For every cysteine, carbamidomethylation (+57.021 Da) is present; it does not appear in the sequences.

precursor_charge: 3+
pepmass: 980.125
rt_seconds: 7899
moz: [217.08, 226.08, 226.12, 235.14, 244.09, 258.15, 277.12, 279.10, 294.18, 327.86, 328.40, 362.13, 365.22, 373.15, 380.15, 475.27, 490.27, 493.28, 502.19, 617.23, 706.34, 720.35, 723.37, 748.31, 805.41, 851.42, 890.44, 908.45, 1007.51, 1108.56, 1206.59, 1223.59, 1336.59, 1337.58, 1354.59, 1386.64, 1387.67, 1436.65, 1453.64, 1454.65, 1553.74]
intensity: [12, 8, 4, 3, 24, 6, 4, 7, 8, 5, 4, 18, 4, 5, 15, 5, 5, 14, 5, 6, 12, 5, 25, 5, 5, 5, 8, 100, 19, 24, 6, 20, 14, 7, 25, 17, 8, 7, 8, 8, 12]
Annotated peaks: 294.18 [y2+], 365.22 [y3+], 493.28 [y4+], 723.37 [y6+], 851.42 [y7+], 908.45 [y8+], 1007.51 [y9+], 1108.56 [y10+], 1223.59 [y11+], 1386.64 [y12+], 244.09 [b2+], 748.31 [b6+], 1354.59 [b11+], 1453.64 [b12+], 475.27 [y4-H2O+], 706.34 [y6-NH3+], 890.44 [y8-H2O+], 226.08 [b2-H2O+], 373.15 [b3-H2O+], 502.19 [b4-H2O+], 617.23 [b5-H2O+], 217.08 [int. SE], 258.15 [int. EK], 277.12 [int. FE], 279.10 [int. YD], 362.13 [int. YDT-H2O], 380.15 [int. YDT], 490.27 [int. KFDV], 1454.65 [b12+ iso1]
Potential peptides:
1) ENFEDLSEKFDVVYDTVGQTEQAFK, very strong, 99%
Elemental formula: C131H192N30O47
Monoisotopic mass: 2937.3556 Da
Explained intensity: 84%
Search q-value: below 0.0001
Residues whose order the peaks leave open: E1-N2, F3-L6, S7-D11, T20-E21, F24-K25

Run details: Species sampled: Glycine max. Sample conditions: material: leaf; setting: growth chamber, vermiculite; time: 28 days after planting. Digestion enzyme: trypsin. The data come from Q Exactive HF.